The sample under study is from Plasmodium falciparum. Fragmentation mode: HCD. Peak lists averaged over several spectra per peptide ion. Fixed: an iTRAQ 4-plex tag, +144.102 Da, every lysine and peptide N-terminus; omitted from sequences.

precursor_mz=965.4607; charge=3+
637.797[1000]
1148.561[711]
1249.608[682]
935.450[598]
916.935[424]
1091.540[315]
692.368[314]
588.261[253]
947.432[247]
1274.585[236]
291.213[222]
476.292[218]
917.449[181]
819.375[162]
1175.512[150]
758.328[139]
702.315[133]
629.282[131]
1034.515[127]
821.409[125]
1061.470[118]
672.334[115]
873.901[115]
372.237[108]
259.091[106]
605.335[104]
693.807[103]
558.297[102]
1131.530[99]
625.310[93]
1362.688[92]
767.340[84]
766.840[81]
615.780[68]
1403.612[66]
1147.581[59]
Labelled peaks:
291.213  y(1) +K
476.292  y(3) +GQ
605.335  y(4) +E
692.368  y(5) +S
821.409  y(6) +E
935.450  y(7) +N
1034.515  y(8) +V
1091.540  y(9) +G
1148.561  y(10) +G
1249.608  y(11) +T
625.310  y(11)^2
1362.688  y(12) +I
917.449  y(16)^2
372.237  b(2) +VQ
558.297  b(4) +GE
672.334  b(5) +N
819.375  b(6) +M[+15.9949]
947.432  b(7) +Q
1061.470  b(8) +N
1175.512  b(9) +N
1274.585  b(10) +V
1131.530  y(10)-NH3
259.091  int EE
Proposed peptides:
#1 VQGENM[+15.9949]QNNVEEITGGVNESEGQK: 99%
Modifications: oxidation on M6
Calculated monoisotopic mass: 2893.3603 Da
Intensity explained: 66%